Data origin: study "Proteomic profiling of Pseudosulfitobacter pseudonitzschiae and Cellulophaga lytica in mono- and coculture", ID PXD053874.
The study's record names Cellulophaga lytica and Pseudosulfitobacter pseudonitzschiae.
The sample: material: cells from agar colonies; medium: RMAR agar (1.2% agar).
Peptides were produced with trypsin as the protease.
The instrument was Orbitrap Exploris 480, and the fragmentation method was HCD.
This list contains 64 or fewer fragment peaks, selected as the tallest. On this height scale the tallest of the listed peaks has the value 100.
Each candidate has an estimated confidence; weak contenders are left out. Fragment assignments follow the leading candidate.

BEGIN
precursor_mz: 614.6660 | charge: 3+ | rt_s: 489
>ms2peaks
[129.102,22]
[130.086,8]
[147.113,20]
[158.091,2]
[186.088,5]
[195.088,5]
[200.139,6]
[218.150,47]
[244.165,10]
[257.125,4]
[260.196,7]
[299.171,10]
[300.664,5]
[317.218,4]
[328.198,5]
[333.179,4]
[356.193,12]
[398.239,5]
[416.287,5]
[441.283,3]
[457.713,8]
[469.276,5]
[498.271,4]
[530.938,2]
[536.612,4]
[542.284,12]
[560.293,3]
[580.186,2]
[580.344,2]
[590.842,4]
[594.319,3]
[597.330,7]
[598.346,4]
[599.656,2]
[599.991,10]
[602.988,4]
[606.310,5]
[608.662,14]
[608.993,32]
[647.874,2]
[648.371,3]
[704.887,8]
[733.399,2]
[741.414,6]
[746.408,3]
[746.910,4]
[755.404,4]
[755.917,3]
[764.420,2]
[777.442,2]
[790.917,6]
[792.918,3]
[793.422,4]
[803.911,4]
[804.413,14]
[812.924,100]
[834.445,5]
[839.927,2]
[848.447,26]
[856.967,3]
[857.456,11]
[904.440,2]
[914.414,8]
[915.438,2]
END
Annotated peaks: 812.924: b14++, 218.150: y2, 608.993: p-NH3+++, 848.447: b15++, 129.102: y1-H2O, 147.113: y1, 608.662: p-H2O+++, 804.413: b14-NH3++, 704.887: b12++, 130.086: y1-NH3, 200.139: y2-H2O, 300.664: b5++, 755.404: b13++, 333.179: y3, 793.422: b7-NH3, 590.842: b10++, 746.910: b13-H2O++ isotope, 803.911: b14-H2O++, 648.371: b11++ isotope, 792.918: y14++, 746.408: b13-H2O++, 839.927: b15-NH3++, 904.440: y8, 647.874: b11++
Peptide: TREGRPIKIENNTDAK (99%)
Theoretical neutral mass: 1840.9755 Da
Mass error: +0.4 ppm
Share of listed intensity explained: 63%
Backbone bonds with an ion: 9 of 15
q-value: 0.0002
From protein: 4Fe-4S ferredoxin iron-sulfur binding domain-containing protein (Celly_1857, F0RCI3)
Precursor neutral mass: 1840.976 Da
Residues whose order the peaks leave open: T1-R2, E3-R5, P6-K8, I9-E10